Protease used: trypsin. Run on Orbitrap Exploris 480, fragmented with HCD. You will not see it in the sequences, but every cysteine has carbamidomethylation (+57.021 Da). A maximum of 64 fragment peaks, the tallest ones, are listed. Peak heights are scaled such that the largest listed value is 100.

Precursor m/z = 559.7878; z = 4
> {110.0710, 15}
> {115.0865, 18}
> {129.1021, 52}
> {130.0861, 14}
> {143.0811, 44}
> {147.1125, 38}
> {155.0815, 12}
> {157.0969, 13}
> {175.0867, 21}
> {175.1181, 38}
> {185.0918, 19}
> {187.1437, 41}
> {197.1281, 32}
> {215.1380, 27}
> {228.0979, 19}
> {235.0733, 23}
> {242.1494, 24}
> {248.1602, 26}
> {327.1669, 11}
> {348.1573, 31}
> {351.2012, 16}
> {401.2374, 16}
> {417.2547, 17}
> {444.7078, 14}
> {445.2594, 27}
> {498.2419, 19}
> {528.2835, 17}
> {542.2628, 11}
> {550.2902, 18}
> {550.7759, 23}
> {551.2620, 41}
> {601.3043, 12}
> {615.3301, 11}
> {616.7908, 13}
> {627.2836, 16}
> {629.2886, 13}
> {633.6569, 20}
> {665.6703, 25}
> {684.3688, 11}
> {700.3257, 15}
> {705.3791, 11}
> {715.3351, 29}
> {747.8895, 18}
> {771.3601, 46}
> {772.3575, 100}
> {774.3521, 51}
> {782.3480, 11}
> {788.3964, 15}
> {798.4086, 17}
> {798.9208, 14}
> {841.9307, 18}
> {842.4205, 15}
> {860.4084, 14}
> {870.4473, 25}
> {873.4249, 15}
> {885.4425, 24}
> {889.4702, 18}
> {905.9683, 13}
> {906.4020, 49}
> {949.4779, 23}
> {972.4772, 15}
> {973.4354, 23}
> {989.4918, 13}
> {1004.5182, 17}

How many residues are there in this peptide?
It has 23 residues.

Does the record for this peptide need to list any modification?
The answer is no.

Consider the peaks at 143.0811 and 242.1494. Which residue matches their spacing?
Observed difference: 99.0683. Matching residue: valine (V). Residue mass: 99.0684.

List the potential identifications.
AAVPSGASTGAHEAVELRDGGKR
Match confidence: 0.90
Other candidates: none found

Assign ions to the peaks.
- 110.0710: imm(H)
- 115.0865: a2
- 143.0811: b2
- 175.1181: y1
- 242.1494: b3
- 401.2374: y7^2+
- 417.2547: y4
- 615.3301: y11^2+
- 665.6703: y20^3+
- 747.8895: y14^2+
- 798.4086: y15^2+
- 841.9307: y16^2+
- 905.9683: y18^2+
- 949.4779: y19^2+
- 989.4918: b12-H2O

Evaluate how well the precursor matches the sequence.
By calculation the m/z is 559.7912, which means an error of -6.0 ppm.

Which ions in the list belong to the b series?
b2 and b3.